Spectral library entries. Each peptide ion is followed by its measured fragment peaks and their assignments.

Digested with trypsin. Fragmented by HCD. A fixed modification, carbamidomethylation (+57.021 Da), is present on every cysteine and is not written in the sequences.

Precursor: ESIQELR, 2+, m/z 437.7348
143.117 (I=4)
147.112 (I=4)
154.049 (I=2)
155.117 (I=2)
157.133 (I=2)
158.092 (I=7) y1-NH3
171.076 (I=12)
173.128 (I=14) internal-SI-CO
175.119 (I=30) y1
181.060 (I=3)
187.144 (I=23)
189.086 (I=11) a2
197.128 (I=2)
199.071 (I=12) b2-H2O
201.123 (I=2) internal-SI
215.139 (I=8)
217.081 (I=7) b2
219.116 (I=4)
242.150 (I=7) internal-IQ
258.108 (I=3) internal-QE
264.150 (I=10) y4-H2O²⁺
266.149 (I=7)
271.175 (I=7) y2-NH3
273.154 (I=2) y4²⁺
284.159 (I=8)
288.202 (I=52) y2
294.145 (I=6)
312.155 (I=11) b3-H2O
314.133 (I=4)
321.184 (I=3) y5-NH3²⁺
329.182 (I=4) internal-SIQ
329.697 (I=3) y5²⁺
347.227 (I=2)
371.194 (I=1) internal-IQE
382.208 (I=4)
399.233 (I=9) y3-H2O
400.224 (I=4)
416.287 (I=2)
417.244 (I=53) y3
475.250 (I=4)
476.268 (I=2)
482.237 (I=2)
490.261 (I=4)
509.285 (I=2)
510.268 (I=7)
527.294 (I=10) y4-H2O
528.276 (I=57) y4-NH3
531.288 (I=6)
545.216 (I=2)
545.302 (I=100) y4
545.390 (I=2)
573.324 (I=6)
603.351 (I=2)
623.355 (I=2)
628.366 (I=5)
630.357 (I=4)
658.387 (I=31) y5
660.351 (I=13)
692.366 (I=4)
699.404 (I=9)
728.399 (I=3)
745.415 (I=14) y6
763.399 (I=11)
773.426 (I=2)
Posterior probability: 99%